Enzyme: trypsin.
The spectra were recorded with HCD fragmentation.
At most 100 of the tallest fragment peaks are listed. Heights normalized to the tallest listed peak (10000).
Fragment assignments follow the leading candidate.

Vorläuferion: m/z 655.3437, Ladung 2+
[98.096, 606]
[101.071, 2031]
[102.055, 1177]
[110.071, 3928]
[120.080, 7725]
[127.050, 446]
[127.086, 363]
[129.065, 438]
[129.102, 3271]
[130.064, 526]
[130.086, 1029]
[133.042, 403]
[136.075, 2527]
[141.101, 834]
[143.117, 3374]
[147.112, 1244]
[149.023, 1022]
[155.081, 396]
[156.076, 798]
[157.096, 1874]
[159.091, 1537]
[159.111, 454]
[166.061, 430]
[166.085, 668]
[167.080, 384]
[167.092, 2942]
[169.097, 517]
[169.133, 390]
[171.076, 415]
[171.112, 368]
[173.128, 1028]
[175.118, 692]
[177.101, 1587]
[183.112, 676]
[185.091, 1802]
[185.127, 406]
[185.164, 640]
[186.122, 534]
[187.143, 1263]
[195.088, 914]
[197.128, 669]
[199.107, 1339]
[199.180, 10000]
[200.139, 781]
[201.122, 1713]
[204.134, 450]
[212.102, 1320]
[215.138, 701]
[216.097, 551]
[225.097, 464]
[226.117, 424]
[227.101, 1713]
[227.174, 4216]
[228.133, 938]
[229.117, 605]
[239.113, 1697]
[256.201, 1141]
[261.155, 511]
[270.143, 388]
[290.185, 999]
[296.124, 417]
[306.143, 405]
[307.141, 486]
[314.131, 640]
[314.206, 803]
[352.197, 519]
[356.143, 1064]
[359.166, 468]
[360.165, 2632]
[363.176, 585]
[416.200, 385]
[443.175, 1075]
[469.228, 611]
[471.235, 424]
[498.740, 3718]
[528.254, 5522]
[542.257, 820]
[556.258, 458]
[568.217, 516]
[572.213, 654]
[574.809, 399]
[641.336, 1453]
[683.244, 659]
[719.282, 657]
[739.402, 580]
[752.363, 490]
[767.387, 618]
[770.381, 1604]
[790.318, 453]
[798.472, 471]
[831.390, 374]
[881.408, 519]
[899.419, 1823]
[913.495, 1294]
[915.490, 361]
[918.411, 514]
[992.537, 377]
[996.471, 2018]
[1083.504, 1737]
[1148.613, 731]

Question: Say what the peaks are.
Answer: 102.055 (imm(E)); 110.071 (imm(H)); 120.080 (imm(F)); 141.101 (internal-PA-CO); 157.096 (internal-SP-CO); 167.080 (internal-SP-H2O); 169.097 (internal-PA); 173.128 (internal-IS-CO); 183.112 (internal-IS-H2O); 185.091 (internal-SP); 199.107 (internal-PE-CO); 199.180 (a2); 201.122 (internal-IS); 227.101 (internal-PE); 227.174 (b2); 296.124 (internal-SPE-H2O); 314.131 (internal-SPE); 314.206 (b3); 356.143 (internal-PEE); 360.165 (y3); 443.175 (internal-SPEE); 469.228 (internal-PEEL); 498.740 (y9 2+); 528.254 (y5); 542.257 (y10 2+); 641.336 (y6); 752.363 (y7-H2O); 770.381 (y7); 881.408 (y8-H2O); 899.419 (y8); 996.471 (y9); 1083.504 (y10)

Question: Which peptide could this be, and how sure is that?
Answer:
- LISPEELPAHFG: firm

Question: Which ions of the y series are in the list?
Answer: y3, y5, y6, y7, y8, y9 and y10.

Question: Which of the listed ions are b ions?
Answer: b2 and b3.